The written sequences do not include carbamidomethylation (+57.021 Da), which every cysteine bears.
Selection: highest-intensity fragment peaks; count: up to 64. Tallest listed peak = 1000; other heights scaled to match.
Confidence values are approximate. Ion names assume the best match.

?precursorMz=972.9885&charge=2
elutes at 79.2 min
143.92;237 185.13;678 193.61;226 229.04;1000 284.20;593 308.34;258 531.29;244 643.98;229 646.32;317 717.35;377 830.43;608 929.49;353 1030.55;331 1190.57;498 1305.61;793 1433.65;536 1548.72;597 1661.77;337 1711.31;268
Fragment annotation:
- b2, 185.13
- b3, 284.20
- y4, 531.29
- y5, 646.32
- y6, 717.35
- y7, 830.43
- y8, 929.49
- y9, 1030.55
- y10, 1190.57
- y11, 1305.61
- y12, 1433.65
- y13, 1548.72
- y14, 1661.77
Suggested sequence: ALVLDQDCTVLADQEVR
Certainty: 99%
Modifications: only the fixed ones | Molecular formula: C81H137N23O30S | Monoisotopic mass: 1943.9622 Da | Precursor mass error: +0.1 ppm | Backbone bonds with an ion: 12 of 16 | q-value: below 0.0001 | Protein: Regulator of G-protein signaling 14 (RGS14, O43566) | Residues: 352-368 | Taxon: Homo sapiens | Observed mass: 1943.962 Da | Residues whose order the peaks leave open: A1-L2, Q14-R17

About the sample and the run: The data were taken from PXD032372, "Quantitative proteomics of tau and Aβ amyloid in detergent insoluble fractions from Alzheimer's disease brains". Organism: Homo sapiens. The proteins were cleaved with trypsin. Spectra from Orbitrap Eclipse, fragmentation method HCD.